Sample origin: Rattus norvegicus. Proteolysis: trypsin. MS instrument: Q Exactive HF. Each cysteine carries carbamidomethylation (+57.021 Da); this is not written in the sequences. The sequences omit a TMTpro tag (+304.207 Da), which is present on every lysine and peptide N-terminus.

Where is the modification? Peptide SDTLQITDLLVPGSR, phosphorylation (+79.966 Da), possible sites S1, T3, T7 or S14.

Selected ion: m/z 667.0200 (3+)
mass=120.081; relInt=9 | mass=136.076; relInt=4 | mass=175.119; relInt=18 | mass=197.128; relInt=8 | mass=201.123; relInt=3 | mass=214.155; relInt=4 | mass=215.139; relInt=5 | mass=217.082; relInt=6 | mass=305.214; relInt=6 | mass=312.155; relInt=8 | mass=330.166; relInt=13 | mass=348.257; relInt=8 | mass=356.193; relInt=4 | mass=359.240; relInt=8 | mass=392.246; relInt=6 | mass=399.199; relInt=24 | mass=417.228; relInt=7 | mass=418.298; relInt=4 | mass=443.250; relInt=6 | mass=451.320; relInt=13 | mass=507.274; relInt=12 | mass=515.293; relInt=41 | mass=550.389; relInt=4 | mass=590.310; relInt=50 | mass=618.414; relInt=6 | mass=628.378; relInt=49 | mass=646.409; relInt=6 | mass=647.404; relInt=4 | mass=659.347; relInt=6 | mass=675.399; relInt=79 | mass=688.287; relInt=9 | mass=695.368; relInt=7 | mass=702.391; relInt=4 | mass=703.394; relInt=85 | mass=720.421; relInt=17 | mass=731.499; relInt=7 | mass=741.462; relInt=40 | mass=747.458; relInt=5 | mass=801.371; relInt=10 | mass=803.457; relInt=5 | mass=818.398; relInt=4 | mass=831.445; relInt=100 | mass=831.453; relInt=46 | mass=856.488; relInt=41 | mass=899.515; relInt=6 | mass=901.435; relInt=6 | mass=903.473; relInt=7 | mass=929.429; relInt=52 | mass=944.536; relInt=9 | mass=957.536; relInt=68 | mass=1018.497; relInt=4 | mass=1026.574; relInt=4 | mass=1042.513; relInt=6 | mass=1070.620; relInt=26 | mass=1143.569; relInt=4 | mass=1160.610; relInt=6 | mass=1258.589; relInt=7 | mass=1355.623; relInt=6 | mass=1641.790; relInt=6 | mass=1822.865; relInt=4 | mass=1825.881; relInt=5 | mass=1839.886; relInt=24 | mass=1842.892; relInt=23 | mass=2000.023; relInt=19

Assigned site T3: SDT(ph)LQITDLLVPGSR. ion(s): b1 at 392.246 and b2 at 507.274 | fits: T3 | does not fit: S1. A modification at T3 accounts for b5 at 929.429, y9 at 957.536 and y10 at 1070.620, whereas one at T7 does not. The fragment evidence, y6 at 628.378, b5 at 929.429 and y9 at 957.536, agrees with T3 but not with S14.

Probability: 99%
Labelled peaks: y1 = 175.119 | VP internal = 197.128 | IT internal = 215.139 | TD internal = 217.082 | intact tag = 305.214 | ITD-18 internal = 312.155 | ITD internal = 330.166 | b1 = 392.246 | y4-17 = 399.199 | ITDL internal = 443.250 | b2 = 507.274 | y5 = 515.293 | b3-98 = 590.310 | y6 = 628.378 | b3 = 688.287 | b4-98 = 703.394 | y7 = 741.462 | b4 = 801.371 | b5-98 = 831.453 | y8 = 856.488 | a5 = 901.435 | b5 = 929.429 | b6-98 = 944.536 | y9 = 957.536 | b6 = 1042.513 | y10 = 1070.620 | b7 = 1143.569 | b8-98 = 1160.610 | b8 = 1258.589